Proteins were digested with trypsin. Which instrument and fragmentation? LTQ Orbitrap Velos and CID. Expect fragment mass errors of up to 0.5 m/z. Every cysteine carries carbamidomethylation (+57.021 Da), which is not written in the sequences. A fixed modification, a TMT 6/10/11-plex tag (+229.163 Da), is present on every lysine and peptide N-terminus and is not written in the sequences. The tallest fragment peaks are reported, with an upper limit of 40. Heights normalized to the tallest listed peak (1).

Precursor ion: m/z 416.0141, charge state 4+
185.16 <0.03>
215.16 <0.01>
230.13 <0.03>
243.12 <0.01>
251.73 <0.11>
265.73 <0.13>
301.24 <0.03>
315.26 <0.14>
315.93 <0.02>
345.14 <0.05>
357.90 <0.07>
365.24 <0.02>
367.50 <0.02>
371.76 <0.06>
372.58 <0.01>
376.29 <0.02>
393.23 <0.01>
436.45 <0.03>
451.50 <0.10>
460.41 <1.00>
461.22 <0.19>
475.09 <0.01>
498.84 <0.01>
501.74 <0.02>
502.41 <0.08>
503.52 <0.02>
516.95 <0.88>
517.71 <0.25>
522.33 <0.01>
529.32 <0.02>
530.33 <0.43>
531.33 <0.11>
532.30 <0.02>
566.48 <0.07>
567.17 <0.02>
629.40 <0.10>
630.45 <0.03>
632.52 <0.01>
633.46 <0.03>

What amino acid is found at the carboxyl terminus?
K (lysine).

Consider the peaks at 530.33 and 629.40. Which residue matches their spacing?
With a residue mass of 99.07, valine (V) matches the gap of 99.07.

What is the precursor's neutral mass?
The value is 1660.027 Da, the product of (m/z − 1.00728) and 4.

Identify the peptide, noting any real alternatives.
YHVIEGKK
ID confidence: near certain

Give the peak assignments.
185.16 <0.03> [none]
215.16 <0.01> [none]
230.13 <0.03> [none]
243.12 <0.01> [none]
251.73 <0.11> [none]
265.73 <0.13> [b2++]
301.24 <0.03> [none]
315.26 <0.14> [b3++]
315.93 <0.02> [none]
345.14 <0.05> [none]
357.90 <0.07> [none]
365.24 <0.02> [a1]
367.50 <0.02> [none]
371.76 <0.06> [b4++]
372.58 <0.01> [none]
376.29 <0.02> [y1]
393.23 <0.01> [none]
436.45 <0.03> [b5++]
451.50 <0.10> [y4-H2O++]
460.41 <1.00> [y4++]
461.22 <0.19> [none]
475.09 <0.01> [none]
498.84 <0.01> [none]
501.74 <0.02> [none]
502.41 <0.08> [a2]
503.52 <0.02> [none]
516.95 <0.88> [y5++]
517.71 <0.25> [none]
522.33 <0.01> [none]
529.32 <0.02> [none]
530.33 <0.43> [b2]
531.33 <0.11> [b2 13C]
532.30 <0.02> [none]
566.48 <0.07> [y6++]
567.17 <0.02> [none]
629.40 <0.10> [b3]
630.45 <0.03> [b3 13C]
632.52 <0.01> [none]
633.46 <0.03> [none]

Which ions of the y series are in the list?
y1, y4, y5 and y6.

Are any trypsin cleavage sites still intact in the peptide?
Missed sites: 1, after K7.